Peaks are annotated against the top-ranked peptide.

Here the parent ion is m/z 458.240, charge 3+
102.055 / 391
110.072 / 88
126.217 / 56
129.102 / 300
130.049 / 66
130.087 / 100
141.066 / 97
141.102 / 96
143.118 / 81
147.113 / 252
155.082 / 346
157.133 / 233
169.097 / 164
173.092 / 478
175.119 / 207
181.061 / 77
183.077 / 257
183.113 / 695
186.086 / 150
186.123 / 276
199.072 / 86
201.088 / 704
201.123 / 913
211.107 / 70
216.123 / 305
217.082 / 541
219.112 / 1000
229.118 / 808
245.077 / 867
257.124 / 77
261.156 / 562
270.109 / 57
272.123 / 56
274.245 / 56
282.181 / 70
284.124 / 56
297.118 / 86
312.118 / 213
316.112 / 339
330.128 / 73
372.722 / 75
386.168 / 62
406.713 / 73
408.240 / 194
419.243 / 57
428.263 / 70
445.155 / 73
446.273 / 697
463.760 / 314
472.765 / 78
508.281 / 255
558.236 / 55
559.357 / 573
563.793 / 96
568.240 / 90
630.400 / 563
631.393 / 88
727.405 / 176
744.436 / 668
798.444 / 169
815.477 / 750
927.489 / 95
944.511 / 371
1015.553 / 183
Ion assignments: immonium E 102.055, y(1)-H2O 129.102, y(1)-NH3 130.087, y(1) 147.113, int(EA-CO) 173.092, int(EA-H2O) 183.077, int(AN) 186.086, y(2)-H2O 186.123, int(EA) 201.088, a(2) 201.123, b(2)-H2O 211.107, int(DE-CO) 217.082, b(2) 229.118, int(DE) 245.077, int(ANA) 257.124, y(3) 261.156, int(AEA) 272.123, int(EAE-H2O) 312.118, int(DEA) 316.112, int(EAE) 330.128, y(7)++ 372.722, int(AEAN) 386.168, y(8)++ 408.240, y(4)-H2O 428.263, int(DEAE) 445.155, y(4) 446.273, y(9)-H2O++ 463.760, y(9)++ 472.765, y(10)++ 508.281, b(5) 558.236, y(5) 559.357, y(11)-H2O++ 563.793, y(6) 630.400, y(7)-NH3 727.405, y(7) 744.436, y(8)-NH3 798.444, y(8) 815.477, y(9)-NH3 927.489, y(9) 944.511, y(10) 1015.553
Peptide call: LDEAEANALK(+57.02)GGK
Estimated confidence: 75%
Next best: none close
Measured neutral mass: 1371.698 Da

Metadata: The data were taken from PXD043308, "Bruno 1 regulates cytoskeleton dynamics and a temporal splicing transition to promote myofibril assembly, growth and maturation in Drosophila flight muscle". The biological source of the sample is Drosophila melanogaster. Conditions of this sample: material: flight muscle. Cleavage enzyme: trypsin. Fragmentation: HCD; instrument: Q Exactive HF.